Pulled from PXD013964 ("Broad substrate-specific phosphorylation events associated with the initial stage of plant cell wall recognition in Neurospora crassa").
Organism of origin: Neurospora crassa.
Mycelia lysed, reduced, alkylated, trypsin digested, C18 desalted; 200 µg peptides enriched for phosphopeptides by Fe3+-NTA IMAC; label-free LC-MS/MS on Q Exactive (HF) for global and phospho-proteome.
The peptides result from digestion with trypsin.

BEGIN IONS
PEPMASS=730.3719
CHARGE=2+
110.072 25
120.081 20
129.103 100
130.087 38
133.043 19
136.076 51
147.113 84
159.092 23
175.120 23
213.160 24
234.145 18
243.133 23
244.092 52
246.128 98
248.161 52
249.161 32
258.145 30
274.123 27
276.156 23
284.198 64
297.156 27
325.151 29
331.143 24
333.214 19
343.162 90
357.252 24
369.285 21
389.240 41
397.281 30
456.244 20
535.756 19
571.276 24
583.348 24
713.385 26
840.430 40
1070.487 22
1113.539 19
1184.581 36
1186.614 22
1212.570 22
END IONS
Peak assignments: 129.103 -> y1-H2O | 130.087 -> y1-NH3 | 133.043 -> a1 | 147.113 -> y1 | 159.092 -> W immonium | 246.128 -> a2 | 248.161 -> y2 | 274.123 -> b2 | 331.143 -> b3 | 535.756 -> b8(2+) | 571.276 -> b9(2+) | 1070.487 -> b8 | 1184.581 -> a10 | 1186.614 -> y10 | 1212.570 -> b10
Best hit: C(cam)LGWRPWNAATK
Certainty: 0.90
PTMs: carbamidomethylation on C1 | Calculated mass: 1458.7190 Da | Explained intensity: 43% | Cleavages seen: 6 of 11 | Stretches of unproven order: C1-L2, W4-N8